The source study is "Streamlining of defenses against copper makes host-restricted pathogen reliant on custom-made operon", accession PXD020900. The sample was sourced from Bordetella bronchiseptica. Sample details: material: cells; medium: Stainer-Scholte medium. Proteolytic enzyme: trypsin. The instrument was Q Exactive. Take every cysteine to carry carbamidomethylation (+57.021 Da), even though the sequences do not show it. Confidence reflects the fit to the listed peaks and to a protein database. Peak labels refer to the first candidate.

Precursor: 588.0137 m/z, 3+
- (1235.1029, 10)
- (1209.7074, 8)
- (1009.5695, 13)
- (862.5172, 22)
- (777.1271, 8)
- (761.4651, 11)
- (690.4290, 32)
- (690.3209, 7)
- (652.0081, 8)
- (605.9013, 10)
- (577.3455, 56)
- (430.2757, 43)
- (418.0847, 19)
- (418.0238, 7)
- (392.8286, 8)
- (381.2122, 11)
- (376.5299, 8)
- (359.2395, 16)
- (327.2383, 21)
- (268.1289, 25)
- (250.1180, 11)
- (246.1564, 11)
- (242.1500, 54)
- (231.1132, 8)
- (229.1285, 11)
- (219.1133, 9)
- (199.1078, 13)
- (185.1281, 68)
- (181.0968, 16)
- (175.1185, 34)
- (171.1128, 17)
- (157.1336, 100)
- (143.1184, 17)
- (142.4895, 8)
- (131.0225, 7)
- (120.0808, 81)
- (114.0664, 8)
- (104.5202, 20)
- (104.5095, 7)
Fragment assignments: 120.0808 Imm-F; 143.1184 int IG-CO; 157.1336 a2; 171.1128 int IG; 175.1185 y1; 181.0968 int PT-H2O; 185.1281 b2; 199.1078 int PT; 219.1133 int FA; 229.1285 y2-NH3; 242.1500 b3; 246.1564 y2; 359.2395 y3; 430.2757 y4; 577.3455 y5; 690.4290 y6; 761.4651 y7; 862.5172 y8; 1209.7074 y11
Peptide call: AIGIPTSLFTAIFALAR
Reliability: secure, 99%
Mods: none
Calculated monoisotopic mass: 1761.0189 Da
Precursor mass error: +0.2 ppm
Bond coverage: 11 of 16
Measured neutral mass: 1761.019 Da
Residues the ladder does not order: A1-I2, I4-T6, S7-F9